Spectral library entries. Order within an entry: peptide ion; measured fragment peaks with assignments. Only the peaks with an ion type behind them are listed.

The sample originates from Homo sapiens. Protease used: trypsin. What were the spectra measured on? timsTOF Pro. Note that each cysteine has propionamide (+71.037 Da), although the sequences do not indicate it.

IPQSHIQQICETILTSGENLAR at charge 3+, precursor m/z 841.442
picco 387.131: 9 <CET-H2O internal>
picco 405.142: 8 <CET internal>
picco 466.751: 7 <b8++>
picco 473.284: 7 <y4>
picco 523.294: 12 <b9++>
picco 602.323: 13 <y5>
picco 659.349: 46 <y6>
picco 674.841: 23 <b11++>
picco 716.354: 58 <b12-H2O++>
picco 725.364: 51 <b12++>
picco 746.378: 64 <y7>
picco 772.897: 28 <b13-H2O++>
picco 773.397: 30 <b13-NH3++>
picco 781.906: 28 <b13++>
picco 804.434: 9 <b7>
picco 835.769: 8 <precursor-NH3+++>
picco 836.105: 13 <precursor-NH3+++ M+1>
picco 838.447: 6 <b14++>
picco 847.427: 100 <y8>
picco 880.469: 10 <b15-NH3++>
picco 932.493: 16 <b8>
picco 960.508: 84 <y9>
picco 1045.576: 22 <b9>
picco 1073.595: 19 <y10>
picco 1174.637: 12 <y11>
Chance of being right: 99%